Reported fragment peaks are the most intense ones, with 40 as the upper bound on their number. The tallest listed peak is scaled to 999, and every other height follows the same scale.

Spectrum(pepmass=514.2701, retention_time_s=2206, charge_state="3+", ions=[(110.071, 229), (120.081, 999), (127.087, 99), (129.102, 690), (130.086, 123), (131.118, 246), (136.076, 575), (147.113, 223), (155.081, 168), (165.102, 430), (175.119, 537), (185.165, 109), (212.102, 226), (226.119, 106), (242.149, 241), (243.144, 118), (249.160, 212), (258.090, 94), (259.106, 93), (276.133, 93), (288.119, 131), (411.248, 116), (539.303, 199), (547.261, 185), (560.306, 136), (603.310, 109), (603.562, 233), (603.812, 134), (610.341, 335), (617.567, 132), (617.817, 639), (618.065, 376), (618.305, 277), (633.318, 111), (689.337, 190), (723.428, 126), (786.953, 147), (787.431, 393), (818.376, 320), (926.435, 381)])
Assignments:
mz,ion
110.071,imm. H
120.081,imm. F
175.119,y1
411.248,y3
539.303,y4
547.261,b4
610.341,y5
618.305,b5
689.337,b6
723.428,y6
818.376,b7
Matches:
* RFQDAAELAQHVR (99%)
Modified residues: none
Molecular formula: C66H105N23O20
Matched intensity: 34%
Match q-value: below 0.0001
Protein match: Zinc finger protein 580 (ZNF580, Q9UK33)
Measured neutral mass: 1539.788 Da
Residues the ladder does not order: R1-D4, H11-V12

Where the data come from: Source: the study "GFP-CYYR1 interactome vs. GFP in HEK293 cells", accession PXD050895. Sampled organism(s): Homo sapiens. GFP-Trap pull-down from transfected HEK293 lysates, on-bead trypsin/LysC digestion, C18 StageTip desalting; nanoLC (50 cm C18, 91 min gradient) on Q Exactive HF-X, data-dependent top-20 HCD, label-free quantification. Conditions of this sample: strain: HEK293; material: cell lysate; extract: GFP-Trap affinity pull-down. Digestion protease: trypsin. MS instrument: Q Exactive HF-X | fragmentation: HCD.